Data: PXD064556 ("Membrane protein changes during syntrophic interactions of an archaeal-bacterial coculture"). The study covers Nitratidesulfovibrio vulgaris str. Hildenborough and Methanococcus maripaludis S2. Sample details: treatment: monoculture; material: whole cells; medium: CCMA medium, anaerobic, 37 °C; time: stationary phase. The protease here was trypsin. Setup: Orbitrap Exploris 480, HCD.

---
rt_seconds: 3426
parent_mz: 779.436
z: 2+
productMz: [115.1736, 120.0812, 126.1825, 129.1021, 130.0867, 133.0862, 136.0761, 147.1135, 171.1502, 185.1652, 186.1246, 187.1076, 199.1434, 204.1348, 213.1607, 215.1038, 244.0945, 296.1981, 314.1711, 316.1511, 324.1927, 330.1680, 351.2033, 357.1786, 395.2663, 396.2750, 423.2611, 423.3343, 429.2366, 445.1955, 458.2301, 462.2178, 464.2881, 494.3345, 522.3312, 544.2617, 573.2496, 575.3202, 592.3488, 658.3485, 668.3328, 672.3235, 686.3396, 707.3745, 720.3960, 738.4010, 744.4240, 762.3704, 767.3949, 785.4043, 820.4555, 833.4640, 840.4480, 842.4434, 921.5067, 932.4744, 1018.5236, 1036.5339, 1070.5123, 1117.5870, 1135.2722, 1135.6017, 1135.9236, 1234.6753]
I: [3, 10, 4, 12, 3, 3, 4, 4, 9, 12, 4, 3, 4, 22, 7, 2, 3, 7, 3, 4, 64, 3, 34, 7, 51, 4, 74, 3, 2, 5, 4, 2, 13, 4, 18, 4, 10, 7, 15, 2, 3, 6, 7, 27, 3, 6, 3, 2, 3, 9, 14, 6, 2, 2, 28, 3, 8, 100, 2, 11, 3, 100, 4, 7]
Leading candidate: [-17.0265]-QVLVVDTLDQIFGK (99%)
Calculated mass: 1556.8450 Da; Bond coverage: 11 of 13; From protein: Small ribosomal subunit protein eS24 (rps24e, P61193)
Annotated peaks: 1036.5339 = y9+, 1135.6017 = y10+, 423.2611 = b4+, 324.1927 = b3+, 395.2663 = a4+, 351.2033 = y3+, 921.5067 = y8+, 707.3745 = y6+, 204.1348 = y2+, 522.3312 = b5+, 592.3488 = y5+, 820.4555 = y7+, 464.2881 = y4+, 185.1652 = internal VL-CO, 129.1021 = y1-H2O+, 1117.5870 = y10-H2O+, 120.0812 = imm(F), 171.1502 = internal VV-CO, 1018.5236 = y9-H2O+, 357.1786 = internal LDQ, 296.1981 = a3+, 1234.6753 = y11+, 213.1607 = internal VL, 575.3202 = y5-NH3+, 738.4010 = b7+, 445.1955 = internal DTLD, 147.1135 = y1+, 316.1511 = internal VDT, 199.1434 = internal VV, 186.1246 = y2-H2O+, 494.3345 = a5+, 244.0945 = internal DQ, 720.3960 = b7-H2O+, 330.1680 = internal DTL, 187.1076 = y2-NH3+, 314.1711 = internal VVD, 130.0867 = y1-NH3+, 429.2366 = internal VDTL, 215.1038 = internal VD